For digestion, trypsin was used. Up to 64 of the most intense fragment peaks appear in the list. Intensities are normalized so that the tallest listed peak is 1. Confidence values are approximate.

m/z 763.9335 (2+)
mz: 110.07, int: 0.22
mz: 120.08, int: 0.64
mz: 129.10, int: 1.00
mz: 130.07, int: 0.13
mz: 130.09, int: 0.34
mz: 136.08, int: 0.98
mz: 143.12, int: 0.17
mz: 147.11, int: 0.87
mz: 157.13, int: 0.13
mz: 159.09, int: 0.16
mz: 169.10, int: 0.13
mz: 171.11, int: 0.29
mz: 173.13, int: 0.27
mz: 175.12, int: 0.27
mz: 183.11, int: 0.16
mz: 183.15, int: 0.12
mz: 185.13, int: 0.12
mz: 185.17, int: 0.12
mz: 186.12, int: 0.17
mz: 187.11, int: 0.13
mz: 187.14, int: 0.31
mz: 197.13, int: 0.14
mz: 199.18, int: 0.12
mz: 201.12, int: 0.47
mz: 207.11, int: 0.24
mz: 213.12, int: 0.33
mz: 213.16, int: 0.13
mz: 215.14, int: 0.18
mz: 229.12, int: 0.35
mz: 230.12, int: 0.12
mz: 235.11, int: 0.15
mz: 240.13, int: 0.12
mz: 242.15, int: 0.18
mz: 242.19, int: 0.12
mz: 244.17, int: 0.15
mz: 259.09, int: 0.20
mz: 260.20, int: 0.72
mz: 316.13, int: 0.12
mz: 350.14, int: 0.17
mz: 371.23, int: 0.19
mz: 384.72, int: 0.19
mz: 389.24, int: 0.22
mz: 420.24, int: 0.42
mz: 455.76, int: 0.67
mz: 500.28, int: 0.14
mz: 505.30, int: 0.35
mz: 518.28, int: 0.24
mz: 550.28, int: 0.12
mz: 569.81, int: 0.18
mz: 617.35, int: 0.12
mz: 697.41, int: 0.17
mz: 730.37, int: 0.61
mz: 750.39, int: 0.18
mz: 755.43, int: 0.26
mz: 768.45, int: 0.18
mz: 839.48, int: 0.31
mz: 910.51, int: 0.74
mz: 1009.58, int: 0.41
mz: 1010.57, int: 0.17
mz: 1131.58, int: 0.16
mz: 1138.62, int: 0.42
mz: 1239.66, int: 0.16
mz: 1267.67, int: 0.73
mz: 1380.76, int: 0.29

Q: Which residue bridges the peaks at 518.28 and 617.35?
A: Between the peaks lies a gap of 99.07, matching valine (V), for which the residue mass is 99.07.

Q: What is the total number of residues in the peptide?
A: Number of residues: 15.

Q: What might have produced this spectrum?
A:
* RGIEAAVAAAVEELK: 99%

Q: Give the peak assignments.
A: 129.10 y1-H2O | 130.09 y1-NH3 | 143.12 GI-CO internal | 147.11 y1 | 171.11 GI internal | 201.12 VE-CO internal | 229.12 VE internal | 242.15 AAV internal | 242.19 y2-H2O | 259.09 EE internal | 260.20 y2 | 371.23 y3-H2O | 384.72 b8 2+ | 389.24 y3 | 420.24 b9 2+ | 455.76 b10 2+ | 500.28 y4-H2O | 505.30 b11 2+ | 518.28 y4 | 569.81 b12 2+ | 617.35 y5 | 755.43 precursor-NH3 2+ | 768.45 b8 | 839.48 b9 | 910.51 b10 | 1009.58 b11 | 1138.62 b12 | 1267.67 b13 | 1380.76 b14

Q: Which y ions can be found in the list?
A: y1, y2, y3, y4 and y5.

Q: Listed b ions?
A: b8, b9, b10, b11, b12, b13 and b14.

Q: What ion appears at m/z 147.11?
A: m/z 147.11 represents y1, namely the last residue (K), charge 1+.